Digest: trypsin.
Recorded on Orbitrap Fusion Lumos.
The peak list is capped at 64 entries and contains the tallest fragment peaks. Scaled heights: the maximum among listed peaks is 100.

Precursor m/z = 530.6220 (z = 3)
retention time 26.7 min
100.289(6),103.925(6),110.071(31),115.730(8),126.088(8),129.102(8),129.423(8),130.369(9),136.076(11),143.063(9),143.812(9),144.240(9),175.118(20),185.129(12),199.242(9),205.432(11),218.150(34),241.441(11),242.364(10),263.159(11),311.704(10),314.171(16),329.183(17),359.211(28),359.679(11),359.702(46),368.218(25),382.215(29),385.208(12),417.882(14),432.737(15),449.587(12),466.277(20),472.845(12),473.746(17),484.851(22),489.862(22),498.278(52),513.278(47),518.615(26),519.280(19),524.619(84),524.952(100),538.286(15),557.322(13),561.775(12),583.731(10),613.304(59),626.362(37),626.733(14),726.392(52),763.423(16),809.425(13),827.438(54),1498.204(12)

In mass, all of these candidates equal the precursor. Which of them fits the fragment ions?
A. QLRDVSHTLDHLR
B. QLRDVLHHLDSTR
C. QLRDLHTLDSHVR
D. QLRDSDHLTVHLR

Choice C (QLRDLHTLDSHVR). Number of matched b and y ions: 2 for A, 2 for B, 10 for C and 2 for D.

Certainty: firm, 99%
Peak annotations:
ion	m/z
immonium H	110.071
y1	175.118
b6²⁺	382.215
b7²⁺	432.737
y8-H2O²⁺	473.746
y4	498.278
b4	513.278
precursor-H2O³⁺	524.619
precursor-NH3³⁺	524.952
b9-NH3²⁺	538.286
y5	613.304
b5	626.362
y6	726.392
b6	763.423
y7-H2O	809.425
y7	827.438